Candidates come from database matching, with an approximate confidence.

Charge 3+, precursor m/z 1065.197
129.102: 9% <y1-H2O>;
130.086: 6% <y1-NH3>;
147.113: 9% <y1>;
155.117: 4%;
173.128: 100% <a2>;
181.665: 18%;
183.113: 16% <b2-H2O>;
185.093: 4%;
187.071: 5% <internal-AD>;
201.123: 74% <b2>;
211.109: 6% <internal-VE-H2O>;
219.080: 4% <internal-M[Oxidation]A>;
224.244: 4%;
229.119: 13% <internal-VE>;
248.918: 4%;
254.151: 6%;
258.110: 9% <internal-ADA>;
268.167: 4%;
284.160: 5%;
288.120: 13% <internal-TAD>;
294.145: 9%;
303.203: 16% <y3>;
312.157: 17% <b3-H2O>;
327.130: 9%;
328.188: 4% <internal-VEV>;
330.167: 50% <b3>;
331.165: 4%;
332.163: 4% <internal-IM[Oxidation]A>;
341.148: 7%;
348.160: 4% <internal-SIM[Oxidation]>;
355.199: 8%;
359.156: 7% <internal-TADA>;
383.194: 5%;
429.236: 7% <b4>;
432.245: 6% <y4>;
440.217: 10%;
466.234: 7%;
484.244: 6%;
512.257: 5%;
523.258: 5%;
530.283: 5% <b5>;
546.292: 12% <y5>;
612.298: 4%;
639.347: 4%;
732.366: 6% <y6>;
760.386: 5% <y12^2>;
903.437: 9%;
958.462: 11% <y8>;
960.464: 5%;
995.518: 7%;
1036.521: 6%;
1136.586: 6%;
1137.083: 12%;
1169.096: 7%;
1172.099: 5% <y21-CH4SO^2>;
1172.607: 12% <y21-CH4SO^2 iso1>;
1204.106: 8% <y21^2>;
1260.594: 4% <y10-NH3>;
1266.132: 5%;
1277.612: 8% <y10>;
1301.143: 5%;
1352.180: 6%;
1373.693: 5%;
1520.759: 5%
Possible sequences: {"TVEVTADAASIM[Oxidation]AIVADIERYPEWNEGVK": "90%"}
Share of listed intensity explained: 68%; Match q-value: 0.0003

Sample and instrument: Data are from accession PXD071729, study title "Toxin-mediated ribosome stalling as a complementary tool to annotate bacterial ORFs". Biological source: Mycobacterium tuberculosis H37Rv. Proteins were cut into peptides with trypsin. These spectra were measured on Orbitrap Eclipse.